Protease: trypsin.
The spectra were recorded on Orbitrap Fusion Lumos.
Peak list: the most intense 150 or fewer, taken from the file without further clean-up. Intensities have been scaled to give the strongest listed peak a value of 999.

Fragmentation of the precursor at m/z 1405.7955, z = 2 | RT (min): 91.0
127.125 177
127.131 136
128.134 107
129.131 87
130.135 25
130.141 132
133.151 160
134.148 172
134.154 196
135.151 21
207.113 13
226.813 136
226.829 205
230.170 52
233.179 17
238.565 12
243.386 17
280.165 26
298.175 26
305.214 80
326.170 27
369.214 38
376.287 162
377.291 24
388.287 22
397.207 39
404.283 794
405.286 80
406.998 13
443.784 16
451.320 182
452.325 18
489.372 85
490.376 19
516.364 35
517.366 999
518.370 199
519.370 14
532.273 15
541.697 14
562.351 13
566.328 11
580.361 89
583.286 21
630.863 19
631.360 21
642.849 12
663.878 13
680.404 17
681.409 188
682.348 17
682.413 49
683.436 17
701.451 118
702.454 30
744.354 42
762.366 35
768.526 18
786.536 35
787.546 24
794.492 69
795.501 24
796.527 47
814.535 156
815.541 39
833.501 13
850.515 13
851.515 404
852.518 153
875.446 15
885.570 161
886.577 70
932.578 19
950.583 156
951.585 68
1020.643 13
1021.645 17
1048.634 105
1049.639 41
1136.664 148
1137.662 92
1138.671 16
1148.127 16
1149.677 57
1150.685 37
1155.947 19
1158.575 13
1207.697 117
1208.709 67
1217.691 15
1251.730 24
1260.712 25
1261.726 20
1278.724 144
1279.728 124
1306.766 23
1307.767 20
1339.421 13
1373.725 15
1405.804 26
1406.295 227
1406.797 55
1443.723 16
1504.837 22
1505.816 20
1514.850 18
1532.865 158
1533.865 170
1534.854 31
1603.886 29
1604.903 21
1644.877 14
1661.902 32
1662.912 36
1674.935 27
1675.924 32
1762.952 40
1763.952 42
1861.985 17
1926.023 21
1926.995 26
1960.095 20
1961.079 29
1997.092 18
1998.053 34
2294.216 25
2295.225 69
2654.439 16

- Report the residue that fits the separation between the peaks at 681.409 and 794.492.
  The distance between the peaks is 113.083, which fits the residue mass of leucine or isoleucine (L/I), 113.084.

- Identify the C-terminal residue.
  The residue is lysine (K).

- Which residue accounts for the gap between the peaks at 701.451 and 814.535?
  Between the peaks lies a gap of 113.084, matching leucine or isoleucine (L/I), for which the residue mass is 113.084.

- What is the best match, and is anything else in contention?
  (+304.21)-VIPSIAYTEPEVAWVGLTEK(+304.21) (99%)

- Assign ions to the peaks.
  517.366 is b2 | 404.283 is b1 | 851.515 is y5 | 518.370 is b2 isotope | 134.154 is reporter | 681.409 is y3 | 451.320 is y1 | 127.125 is reporter | 134.148 is reporter | 1533.865 is y11 isotope | 376.287 is a1 | 885.570 is b6 | 133.151 is reporter | 1532.865 is y11 | 814.535 is b5 | 950.583 is y6 | 852.518 is y5 isotope | 1136.664 is y7 | 1278.724 is b9 | 127.131 is reporter | 130.141 is reporter | 1279.728 is b9 isotope | 701.451 is b4 | 1207.697 is y8 | 128.134 is reporter | 1048.634 is b7 | 1137.662 is y7 isotope | 580.361 is y2 | 129.131 is reporter | 489.372 is a2 | 305.214 is tag ion | 405.286 is b1 isotope | 886.577 is b6 isotope | 794.492 is y4 | 951.585 is y6 isotope | 1208.709 is y8 isotope | 1149.677 is b8 | 682.413 is y3 isotope | 796.527 is b5-H2O | 1763.952 is y13 isotope | 1049.639 is b7 isotope | 1762.952 is y13 | 815.541 is b5 isotope | 397.207 is int(PEVA) | 369.214 is int(PSIA) | 1150.685 is b8 isotope | 1662.912 is y12 isotope | 786.536 is a5 | 1675.924 is b13 isotope | 1661.902 is y12 | 702.454 is b4 isotope | 1603.886 is b12 | 326.170 is int(PEV) | 1674.935 is b13 | 298.175 is int(IPS) | 280.165 is int(IPS-H2O) | 130.135 is reporter | 1260.712 is b9-H2O | 2294.216 is y18 | 787.546 is a5 isotope | 795.501 is y4 isotope | 377.291 is a1 isotope | 1306.766 is y9 | 135.151 is reporter | 583.286 is int(PEVAW) | 1926.023 is y14 | 1604.903 is b12 isotope | 1307.767 is y9 isotope | 490.376 is a2 isotope | 932.578 is y6-H2O | 452.325 is y1 isotope | 1514.850 is y11-H2O | 683.436 is b4-H2O | 1138.671 is y7 2nd isotope | 532.273 is int(PSIAY) | 1644.877 is y12-NH3 | 519.370 is b2 2nd isotope | 562.351 is y2-H2O | 833.501 is y5-H2O | 1020.643 is a7

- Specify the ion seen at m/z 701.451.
  m/z 701.451 corresponds to b4, i.e. the first 4 residues (VIPS), charge 1+.

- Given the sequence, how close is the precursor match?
  theoretical_mz=1405.7954; error=+0.1 ppm.